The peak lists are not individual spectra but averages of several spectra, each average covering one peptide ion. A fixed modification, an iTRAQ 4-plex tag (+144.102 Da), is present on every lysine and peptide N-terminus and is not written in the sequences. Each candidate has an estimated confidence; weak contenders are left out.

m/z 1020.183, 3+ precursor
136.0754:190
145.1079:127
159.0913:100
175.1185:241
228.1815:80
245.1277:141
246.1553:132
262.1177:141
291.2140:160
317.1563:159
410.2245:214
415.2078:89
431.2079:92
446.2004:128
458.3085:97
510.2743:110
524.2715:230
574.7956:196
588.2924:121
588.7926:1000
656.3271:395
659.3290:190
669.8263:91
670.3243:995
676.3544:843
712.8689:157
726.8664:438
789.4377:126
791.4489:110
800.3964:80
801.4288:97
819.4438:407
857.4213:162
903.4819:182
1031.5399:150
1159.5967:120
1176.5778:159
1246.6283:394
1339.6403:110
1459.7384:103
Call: GDETKPMEYLFNVSQQNIPFWAR
Estimated probability: 99%
PTMs: only the fixed ones
Explained intensity: 84%
Order taken from the database: G1-D2, T4-K5, P6-M7, P19-W21
Ion assignments: Y immonium (136.0754), whole tag (145.1079), W immonium (159.0913), y1 (175.1185), int PF (245.1277), y2 (246.1553), int FN (262.1177), b2 (317.1563), b5^2+ (410.2245), y3-NH3 (415.2078), int PFW (431.2079), b3 (446.2004), b7^2+ (524.2715), b8^2+ (588.7926), y5-NH3 (659.3290), b9^2+ (670.3243), y5 (676.3544), b10^2+ (726.8664), y6 (789.4377), a5 (791.4489), b11^2+ (800.3964), b5-H2O (801.4288), b5 (819.4438), b12^2+ (857.4213), y7 (903.4819), y8 (1031.5399), y9 (1159.5967), b8 (1176.5778), y10 (1246.6283), b9 (1339.6403), y12 (1459.7384)

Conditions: organism=Plasmodium falciparum. The spectra were recorded with HCD fragmentation.